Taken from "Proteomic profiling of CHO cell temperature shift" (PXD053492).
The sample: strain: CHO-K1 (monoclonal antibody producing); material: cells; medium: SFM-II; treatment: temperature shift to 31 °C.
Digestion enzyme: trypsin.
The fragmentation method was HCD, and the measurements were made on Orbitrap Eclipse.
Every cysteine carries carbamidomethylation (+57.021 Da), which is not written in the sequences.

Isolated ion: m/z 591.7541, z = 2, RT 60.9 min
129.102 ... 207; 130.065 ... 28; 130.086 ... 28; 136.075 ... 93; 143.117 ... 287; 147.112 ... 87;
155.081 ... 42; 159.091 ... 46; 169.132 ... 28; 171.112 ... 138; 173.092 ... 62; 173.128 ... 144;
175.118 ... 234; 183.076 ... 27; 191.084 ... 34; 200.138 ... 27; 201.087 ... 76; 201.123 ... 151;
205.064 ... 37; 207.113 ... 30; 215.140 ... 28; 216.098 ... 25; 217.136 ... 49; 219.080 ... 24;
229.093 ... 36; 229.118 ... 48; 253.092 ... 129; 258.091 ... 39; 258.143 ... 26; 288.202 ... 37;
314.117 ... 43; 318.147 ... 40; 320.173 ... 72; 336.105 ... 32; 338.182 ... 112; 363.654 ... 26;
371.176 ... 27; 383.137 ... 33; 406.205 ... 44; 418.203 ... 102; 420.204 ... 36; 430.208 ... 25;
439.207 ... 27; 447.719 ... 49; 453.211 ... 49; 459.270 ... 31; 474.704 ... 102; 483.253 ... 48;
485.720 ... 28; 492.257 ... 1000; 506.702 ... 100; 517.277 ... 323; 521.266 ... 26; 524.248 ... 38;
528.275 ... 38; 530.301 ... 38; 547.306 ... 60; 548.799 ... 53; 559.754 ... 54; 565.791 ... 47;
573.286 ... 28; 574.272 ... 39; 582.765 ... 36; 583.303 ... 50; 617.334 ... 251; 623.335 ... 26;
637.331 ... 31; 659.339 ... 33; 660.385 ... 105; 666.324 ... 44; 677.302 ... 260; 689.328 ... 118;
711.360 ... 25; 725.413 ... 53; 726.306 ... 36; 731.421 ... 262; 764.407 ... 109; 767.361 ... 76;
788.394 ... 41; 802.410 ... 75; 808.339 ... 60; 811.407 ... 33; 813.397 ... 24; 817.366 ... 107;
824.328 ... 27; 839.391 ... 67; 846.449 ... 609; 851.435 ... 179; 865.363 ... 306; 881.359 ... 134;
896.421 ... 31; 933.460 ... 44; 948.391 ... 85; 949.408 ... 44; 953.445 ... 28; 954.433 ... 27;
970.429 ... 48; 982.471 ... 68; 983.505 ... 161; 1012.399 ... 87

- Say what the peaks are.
  y1 +R	175.118
y3 +NE	418.203
y5 +CV	677.302
y6 +M	808.339
y7 +G	865.363
y8 +M(+15.99)	1012.399
y8²⁺	506.702
b2 +GL	171.112
b3 +M(+15.99)	318.147
y8-CH4SO²⁺	474.704
a2	143.117
prec-CH4SO²⁺	559.754
internal M(+15.99)GM	336.105

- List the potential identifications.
    GLM(+15.99)GMCVNER - strong
Probably mixed in: EAMSFGGQSLR/2 at m/z 591.78, with b2 201.087, y2 288.202, y6 617.334, y7 764.407, y8 851.435, y9 982.471